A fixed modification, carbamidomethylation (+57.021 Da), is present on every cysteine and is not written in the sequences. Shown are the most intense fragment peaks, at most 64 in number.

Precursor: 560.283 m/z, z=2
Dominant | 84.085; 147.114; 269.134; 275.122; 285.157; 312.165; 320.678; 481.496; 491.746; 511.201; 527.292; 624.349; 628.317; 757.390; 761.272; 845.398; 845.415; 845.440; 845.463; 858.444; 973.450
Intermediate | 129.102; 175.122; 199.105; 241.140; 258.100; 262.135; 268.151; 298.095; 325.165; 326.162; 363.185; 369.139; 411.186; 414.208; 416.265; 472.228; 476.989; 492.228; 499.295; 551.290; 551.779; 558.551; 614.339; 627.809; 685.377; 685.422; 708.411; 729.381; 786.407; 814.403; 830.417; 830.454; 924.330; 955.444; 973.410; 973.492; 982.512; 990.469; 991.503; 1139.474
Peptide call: REQLTETDK, strong, 90%
Mods: none
Elemental formula: C45H78N14O19
Calculated mass: 1118.5568 Da
Share of listed intensity explained: 26%
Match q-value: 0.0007
Organism: Homo sapiens
Precursor neutral mass: 1118.551 Da
Order not shown by the fragments: R1-Q3
Labelled peaks: 129.102 [y1-H2O]; 147.114 [y1]; 262.135 [y2]; 363.185 [y3]; 414.208 [b3]; 492.228 [y4]; 499.295 [a4]; 527.292 [b4]; 551.290 [precursor-H2O(2+)]; 551.779 [precursor-NH3(2+)]; 729.381 [a6]; 757.390 [b6]; 858.444 [b7]; 955.444 [b8-H2O]; 973.450 [b8]

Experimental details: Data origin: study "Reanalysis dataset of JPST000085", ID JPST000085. Species of origin: Homo sapiens. Deep single-shot proteome profiling of a human induced pluripotent stem cell line using a two-meter monolithic silica C18 capillary column without prefractionation. There are no experimental groups; runs appear to be repeated analyses of three samples. Conditions of this sample: strain: 585A1 induced pluripotent stem cell line; material: cells. The enzyme used for digestion was trypsin. Measurements were performed with TripleTOF 5600 as the instrument.